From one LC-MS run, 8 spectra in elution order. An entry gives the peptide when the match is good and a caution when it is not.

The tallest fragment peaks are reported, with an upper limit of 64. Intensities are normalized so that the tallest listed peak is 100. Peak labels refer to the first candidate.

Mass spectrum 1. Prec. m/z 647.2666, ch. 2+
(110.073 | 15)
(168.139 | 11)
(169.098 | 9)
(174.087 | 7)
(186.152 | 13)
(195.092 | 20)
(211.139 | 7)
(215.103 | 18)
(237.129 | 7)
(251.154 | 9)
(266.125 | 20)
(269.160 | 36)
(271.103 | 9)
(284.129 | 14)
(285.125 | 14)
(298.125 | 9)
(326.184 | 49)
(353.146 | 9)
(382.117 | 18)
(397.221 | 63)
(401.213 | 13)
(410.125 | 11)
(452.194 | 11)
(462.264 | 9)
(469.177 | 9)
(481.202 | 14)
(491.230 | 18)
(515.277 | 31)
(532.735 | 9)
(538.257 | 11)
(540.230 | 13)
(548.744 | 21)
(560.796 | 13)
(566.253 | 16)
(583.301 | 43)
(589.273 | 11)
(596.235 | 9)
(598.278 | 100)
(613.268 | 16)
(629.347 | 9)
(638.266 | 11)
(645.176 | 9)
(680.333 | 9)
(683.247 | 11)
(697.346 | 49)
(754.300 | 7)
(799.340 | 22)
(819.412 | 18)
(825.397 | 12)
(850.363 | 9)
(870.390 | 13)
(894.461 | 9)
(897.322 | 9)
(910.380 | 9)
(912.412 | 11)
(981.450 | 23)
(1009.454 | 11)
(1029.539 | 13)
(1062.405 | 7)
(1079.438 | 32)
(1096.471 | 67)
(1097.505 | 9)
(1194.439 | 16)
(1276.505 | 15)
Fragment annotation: 598.278 = p-H3PO4 2+; 1096.471 = y10-H3PO4; 397.221 = y4; 697.346 = y6; 326.184 = y3; 583.301 = y5; 269.160 = y2; 1079.438 = y9; 981.450 = y9-H3PO4; 799.340 = b7-H3PO4; 548.744 = y10-H3PO4 2+; 266.125 = int AGH; 215.103 = b2; 491.230 = y9-H3PO4 2+; 613.268 = b6-H3PO4; 110.073 = imm(H); 284.129 = b3-H3PO4; 870.390 = b8-H3PO4; 540.230 = y9 2+; 825.397 = y7; 638.266 = p-H2O 2+; 251.154 = y2-H2O; 532.735 = b10-H3PO4 2+; 897.322 = b7; 1062.405 = y9-NH3
Proposed sequence: VDS(ph)SQNWAGHI, probable; else VDSS(ph)QNWAGHI, outside chance
Same sequence; the site is what is uncertain.

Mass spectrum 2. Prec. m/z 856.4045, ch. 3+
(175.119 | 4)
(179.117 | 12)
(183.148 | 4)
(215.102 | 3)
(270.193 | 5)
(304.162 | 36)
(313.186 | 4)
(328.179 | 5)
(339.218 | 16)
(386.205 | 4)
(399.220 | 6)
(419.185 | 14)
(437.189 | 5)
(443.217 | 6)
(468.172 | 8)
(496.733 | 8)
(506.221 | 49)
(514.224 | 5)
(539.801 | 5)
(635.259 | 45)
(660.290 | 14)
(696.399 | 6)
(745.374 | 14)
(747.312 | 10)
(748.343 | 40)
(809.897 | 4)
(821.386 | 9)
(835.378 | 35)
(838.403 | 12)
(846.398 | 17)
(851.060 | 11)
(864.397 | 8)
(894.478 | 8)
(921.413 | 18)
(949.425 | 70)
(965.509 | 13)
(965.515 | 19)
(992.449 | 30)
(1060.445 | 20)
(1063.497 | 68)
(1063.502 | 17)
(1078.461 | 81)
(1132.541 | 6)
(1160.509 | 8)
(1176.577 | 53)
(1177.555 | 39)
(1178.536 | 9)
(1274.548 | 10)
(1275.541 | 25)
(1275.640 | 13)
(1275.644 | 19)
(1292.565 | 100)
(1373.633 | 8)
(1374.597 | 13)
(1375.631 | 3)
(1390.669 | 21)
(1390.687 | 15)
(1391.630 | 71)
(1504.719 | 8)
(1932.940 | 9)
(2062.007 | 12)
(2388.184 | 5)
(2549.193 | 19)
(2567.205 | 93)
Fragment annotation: 1292.565 = y11; 2567.205 = p; 1078.461 = y9; 1391.630 = y12; 949.425 = y8; 1063.497 = b11; 1176.577 = b12; 506.221 = y4; 635.259 = y5; 748.343 = y6; 1177.555 = y10; 304.162 = y2; 835.378 = y7; 992.449 = b10; 1275.541 = y11-NH3; 1390.669 = b14; 1060.445 = y9-H2O; 1275.644 = b13; 965.515 = b11-H3PO4; 921.413 = b9; 846.398 = b8-H2O; 339.218 = b3-H3PO4; 745.374 = b15 2+; 660.290 = b6-H2O; 419.185 = y3; 1374.597 = y12-NH3; 2062.007 = b20; 747.312 = b7-H2O; 1274.548 = y11-H2O; 1932.940 = b19; 864.397 = b8; 1373.633 = b14-NH3; 1504.719 = y13; 496.733 = b10 2+; 894.478 = b10-H3PO4; 1160.509 = y10-NH3; 696.399 = b15-H3PO4 2+; 443.217 = int VDVE; 1132.541 = b22 2+; 270.193 = b2; 539.801 = b12-H3PO4 2+; 437.189 = b3; 809.897 = b16 2+; 313.186 = int GAAI; 175.119 = y1; 215.102 = int VD
Proposed sequence: RLS(ph)PGSSVGAAIVDVENSLESDER, secure

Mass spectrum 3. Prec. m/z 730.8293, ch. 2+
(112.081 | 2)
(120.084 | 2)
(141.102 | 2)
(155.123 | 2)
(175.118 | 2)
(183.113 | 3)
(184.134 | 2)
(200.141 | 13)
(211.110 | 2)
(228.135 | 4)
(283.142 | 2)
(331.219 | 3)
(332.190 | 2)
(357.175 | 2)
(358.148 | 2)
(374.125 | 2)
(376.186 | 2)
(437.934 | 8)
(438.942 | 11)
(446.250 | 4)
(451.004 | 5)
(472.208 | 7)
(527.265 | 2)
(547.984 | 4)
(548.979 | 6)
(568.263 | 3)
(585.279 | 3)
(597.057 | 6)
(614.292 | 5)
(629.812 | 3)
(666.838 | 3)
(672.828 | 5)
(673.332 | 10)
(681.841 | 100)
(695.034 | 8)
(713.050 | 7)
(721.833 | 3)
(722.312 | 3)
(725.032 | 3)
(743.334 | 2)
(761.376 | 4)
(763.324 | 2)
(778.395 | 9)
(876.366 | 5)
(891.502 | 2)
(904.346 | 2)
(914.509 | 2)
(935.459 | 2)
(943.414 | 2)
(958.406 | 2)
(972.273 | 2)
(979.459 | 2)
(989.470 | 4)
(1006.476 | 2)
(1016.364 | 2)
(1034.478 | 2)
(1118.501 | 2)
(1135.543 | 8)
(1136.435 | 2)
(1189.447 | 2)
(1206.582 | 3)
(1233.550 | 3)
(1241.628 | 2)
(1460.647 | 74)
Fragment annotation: 681.841 = p-H3PO4 2+; 1460.647 = p; 200.141 = a2; 778.395 = y7-H3PO4; 1135.543 = y10-H3PO4; 472.208 = b4; 876.366 = y7; 228.135 = b2; 446.250 = y8-H3PO4 2+; 989.470 = y8; 568.263 = b5-NH3; 721.833 = p-H2O 2+; 722.312 = p-NH3 2+; 331.219 = y2; 585.279 = b5; 1233.550 = y10; 175.118 = y1; 376.186 = int DIF; 357.175 = b3; 211.110 = b2-NH3
Proposed sequence: NIEDIFSSGS(ph)RR, uncertain; else NIEDIFSS(ph)GSRR, outside chance; else NIEDIFS(ph)SGSRR, outside chance
Same sequence; the site is what is uncertain.

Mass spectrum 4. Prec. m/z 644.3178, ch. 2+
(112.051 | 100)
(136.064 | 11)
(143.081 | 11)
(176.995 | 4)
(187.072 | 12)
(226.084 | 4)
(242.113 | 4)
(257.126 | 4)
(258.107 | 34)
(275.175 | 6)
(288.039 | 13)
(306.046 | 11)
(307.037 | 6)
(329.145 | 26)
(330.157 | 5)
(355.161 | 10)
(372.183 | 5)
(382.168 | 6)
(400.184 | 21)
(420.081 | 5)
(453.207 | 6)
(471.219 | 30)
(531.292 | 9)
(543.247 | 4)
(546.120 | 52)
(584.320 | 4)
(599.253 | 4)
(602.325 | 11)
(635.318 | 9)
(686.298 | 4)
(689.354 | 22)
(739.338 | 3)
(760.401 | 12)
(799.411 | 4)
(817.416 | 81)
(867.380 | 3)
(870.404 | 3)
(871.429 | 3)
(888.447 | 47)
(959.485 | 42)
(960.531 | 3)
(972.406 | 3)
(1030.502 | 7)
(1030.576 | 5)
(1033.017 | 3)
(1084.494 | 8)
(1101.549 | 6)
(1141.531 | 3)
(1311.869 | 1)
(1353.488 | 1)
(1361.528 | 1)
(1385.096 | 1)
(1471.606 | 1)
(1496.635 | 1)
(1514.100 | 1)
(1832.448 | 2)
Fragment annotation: 817.416 = y9; 888.447 = y10; 959.485 = y11; 258.107 = b3; 471.219 = b6; 329.145 = b4; 689.354 = y7; 400.184 = b5; 760.401 = y8; 187.072 = b2; 602.325 = y6; 143.081 = int AA; 635.318 = p-H2O 2+; 531.292 = y5; 1084.494 = b13; 275.175 = y3; 382.168 = b5-H2O; 453.207 = b6-H2O; 1101.549 = y13; 372.183 = y8-NH3 2+; 257.126 = int QQ; 686.298 = b9; 799.411 = y9-H2O; 739.338 = b10-H2O; 867.380 = b11-H2O; 871.429 = y10-NH3; 1141.531 = b14
Proposed sequence: DAAAAAGASAQQAGK, secure

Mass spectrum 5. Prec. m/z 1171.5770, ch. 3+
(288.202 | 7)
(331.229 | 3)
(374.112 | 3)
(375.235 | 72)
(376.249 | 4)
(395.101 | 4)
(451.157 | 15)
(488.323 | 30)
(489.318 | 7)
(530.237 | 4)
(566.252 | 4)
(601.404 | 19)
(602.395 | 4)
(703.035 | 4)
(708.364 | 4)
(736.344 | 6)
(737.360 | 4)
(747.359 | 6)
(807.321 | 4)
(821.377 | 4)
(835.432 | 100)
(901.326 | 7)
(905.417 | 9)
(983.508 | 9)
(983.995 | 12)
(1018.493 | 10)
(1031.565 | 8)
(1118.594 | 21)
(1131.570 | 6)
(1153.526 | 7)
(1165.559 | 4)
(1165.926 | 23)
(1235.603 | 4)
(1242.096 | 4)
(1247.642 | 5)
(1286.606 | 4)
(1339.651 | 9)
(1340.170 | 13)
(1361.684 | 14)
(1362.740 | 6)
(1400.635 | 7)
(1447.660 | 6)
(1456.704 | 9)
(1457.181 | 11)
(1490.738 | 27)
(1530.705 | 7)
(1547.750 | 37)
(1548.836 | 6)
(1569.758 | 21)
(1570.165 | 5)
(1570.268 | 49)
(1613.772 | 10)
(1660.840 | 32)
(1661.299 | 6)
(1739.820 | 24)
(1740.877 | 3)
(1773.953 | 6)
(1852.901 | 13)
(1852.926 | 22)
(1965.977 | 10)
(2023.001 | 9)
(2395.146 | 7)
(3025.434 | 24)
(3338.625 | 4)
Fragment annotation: 835.432 = b8; 375.235 = y3; 1570.268 = b29 2+ isotope; 1547.750 = y14; 1660.840 = y15; 488.323 = y4; 1490.738 = y13; 1739.820 = b16; 3025.434 = b28; 1165.926 = p-NH3 3+; 1852.926 = b17; 1569.758 = b29 2+; 1118.594 = y10; 601.404 = y5; 1361.684 = y12; 1965.977 = b18; 1456.704 = b27 2+; 983.508 = b18 2+; 1339.651 = y24 2+; 2023.001 = b19; 1031.565 = y9; 288.202 = y2; 1530.705 = y14-NH3; 2395.146 = b22; 1661.299 = b31-NH3 2+; 747.359 = b14 2+; 1447.660 = b27-H2O 2+; 1773.953 = y16; 1247.642 = y11; 566.252 = b5; 737.360 = y13-NH3 2+; 1235.603 = b12; 3338.625 = b31
Proposed sequence: HVEEAGIVPGM(ox)VEEFVIIGENESDDSLLLSLR, probable

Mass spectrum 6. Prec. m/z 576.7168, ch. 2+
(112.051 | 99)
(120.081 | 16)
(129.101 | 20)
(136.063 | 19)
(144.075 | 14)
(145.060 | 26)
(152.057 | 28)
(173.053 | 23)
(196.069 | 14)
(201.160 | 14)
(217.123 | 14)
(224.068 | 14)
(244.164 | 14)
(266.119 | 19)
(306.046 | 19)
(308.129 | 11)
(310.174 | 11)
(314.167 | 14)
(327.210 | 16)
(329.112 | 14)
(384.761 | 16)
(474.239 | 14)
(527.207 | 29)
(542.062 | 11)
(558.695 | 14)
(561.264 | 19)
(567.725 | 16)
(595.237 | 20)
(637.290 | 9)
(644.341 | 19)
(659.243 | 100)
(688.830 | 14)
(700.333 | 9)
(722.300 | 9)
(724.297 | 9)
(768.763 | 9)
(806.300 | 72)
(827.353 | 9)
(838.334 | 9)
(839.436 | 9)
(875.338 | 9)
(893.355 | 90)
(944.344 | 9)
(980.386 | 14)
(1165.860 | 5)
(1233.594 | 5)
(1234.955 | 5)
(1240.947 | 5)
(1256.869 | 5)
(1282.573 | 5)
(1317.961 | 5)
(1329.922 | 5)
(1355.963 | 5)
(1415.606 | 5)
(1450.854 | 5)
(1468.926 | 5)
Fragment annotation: 659.243 = y5; 893.355 = y7; 806.300 = y6; 145.060 = a2; 173.053 = b2; 129.101 = y1-H2O; 561.264 = y5-H3PO4; 120.081 = imm(F); 244.164 = y2; 329.112 = b4-H2O; 474.239 = y4-H3PO4; 980.386 = y8; 875.338 = y7-H2O
Proposed sequence: DGSSFSM(ox)T(ph)PK, probable

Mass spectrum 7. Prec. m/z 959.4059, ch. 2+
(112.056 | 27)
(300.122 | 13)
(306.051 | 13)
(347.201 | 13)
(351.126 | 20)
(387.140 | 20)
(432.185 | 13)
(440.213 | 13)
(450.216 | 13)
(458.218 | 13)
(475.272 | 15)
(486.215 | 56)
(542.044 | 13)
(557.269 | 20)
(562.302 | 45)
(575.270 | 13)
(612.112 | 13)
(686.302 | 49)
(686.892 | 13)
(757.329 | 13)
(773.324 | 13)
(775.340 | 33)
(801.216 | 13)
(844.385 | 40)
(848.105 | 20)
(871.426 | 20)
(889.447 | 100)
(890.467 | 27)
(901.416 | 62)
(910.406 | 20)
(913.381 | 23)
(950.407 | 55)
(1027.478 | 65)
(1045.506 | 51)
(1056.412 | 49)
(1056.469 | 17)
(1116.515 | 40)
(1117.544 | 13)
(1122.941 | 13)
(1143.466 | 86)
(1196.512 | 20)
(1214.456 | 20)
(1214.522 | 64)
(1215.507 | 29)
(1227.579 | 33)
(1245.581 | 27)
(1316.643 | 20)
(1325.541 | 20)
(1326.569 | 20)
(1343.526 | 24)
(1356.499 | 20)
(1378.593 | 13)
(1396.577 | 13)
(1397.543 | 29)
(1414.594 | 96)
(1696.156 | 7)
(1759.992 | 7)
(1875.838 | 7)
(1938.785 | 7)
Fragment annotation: 889.447 = y8; 1414.594 = y13; 1143.466 = y10; 1214.522 = y11; 486.215 = b5-H2O; 950.407 = p-H2O 2+; 1045.506 = y10-H3PO4; 686.302 = b7-H2O; 562.302 = y5; 844.385 = b9-H2O; 1116.515 = y11-H3PO4; 775.340 = b8; 1397.543 = y13-NH3; 1245.581 = y12-H3PO4; 1343.526 = y12; 871.426 = y8-H2O; 910.406 = p-H3PO4 2+; 1196.512 = y11-H2O; 1325.541 = y12-H2O; 1356.499 = b13; 475.272 = y4; 300.122 = b3-H2O; 347.201 = y3; 575.270 = b6; 757.329 = y14 2+; 1396.577 = y13-H2O
Proposed sequence: ETSSVAEASS(ph)PTESQATR, probable; else ETSSVAEAS(ph)SPTESQATR, outside chance
Same sequence; the site is what is uncertain.

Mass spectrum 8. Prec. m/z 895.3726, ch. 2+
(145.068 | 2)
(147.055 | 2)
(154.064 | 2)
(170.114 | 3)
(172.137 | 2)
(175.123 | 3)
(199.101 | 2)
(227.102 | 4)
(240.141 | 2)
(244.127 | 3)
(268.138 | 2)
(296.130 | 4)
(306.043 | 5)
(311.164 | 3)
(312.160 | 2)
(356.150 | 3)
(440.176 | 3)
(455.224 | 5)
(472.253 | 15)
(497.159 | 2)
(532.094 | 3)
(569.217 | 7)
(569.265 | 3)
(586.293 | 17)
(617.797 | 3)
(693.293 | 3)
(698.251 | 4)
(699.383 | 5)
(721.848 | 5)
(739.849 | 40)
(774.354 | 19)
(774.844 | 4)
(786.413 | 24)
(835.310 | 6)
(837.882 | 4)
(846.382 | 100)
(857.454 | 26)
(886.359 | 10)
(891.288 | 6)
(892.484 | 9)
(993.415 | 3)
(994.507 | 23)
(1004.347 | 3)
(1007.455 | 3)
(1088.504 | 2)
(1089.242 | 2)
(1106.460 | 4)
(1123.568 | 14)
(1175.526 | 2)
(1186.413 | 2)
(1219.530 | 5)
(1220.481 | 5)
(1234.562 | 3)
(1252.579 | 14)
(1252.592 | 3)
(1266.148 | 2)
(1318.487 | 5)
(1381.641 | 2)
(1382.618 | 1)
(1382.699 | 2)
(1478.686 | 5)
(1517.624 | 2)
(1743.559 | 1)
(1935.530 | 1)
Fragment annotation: 846.382 = p-H3PO4 2+; 739.849 = y13 2+; 857.454 = y8; 786.413 = y7; 994.507 = y9; 774.354 = y14-H3PO4 2+; 586.293 = y5; 472.253 = y4; 1123.568 = y10; 886.359 = p-H2O 2+; 569.217 = b6-H3PO4; 835.310 = b8-H3PO4; 1318.487 = b12; 455.224 = y4-NH3; 699.383 = y6; 1478.686 = y13; 227.102 = int PE; 1106.460 = b11-H3PO4; 698.251 = b7-H3PO4; 569.265 = y5-NH3; 617.797 = y11-H2O 2+; 1004.347 = b9; 1234.562 = y11-H2O; 1252.592 = y11; 440.176 = b5-H3PO4; 1381.641 = y12; 1517.624 = b15-H3PO4
Proposed sequence: SGS(ph)PEEEHASINPAER, probable

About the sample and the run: Sampled organism(s): Arabidopsis thaliana. Phosphopeptide-enriched protein digests from Arabidopsis plants analysed by LC-MS/MS on a TripleTOF 5600. The peptides result from digestion with trypsin. Source instrument: TripleTOF 5600.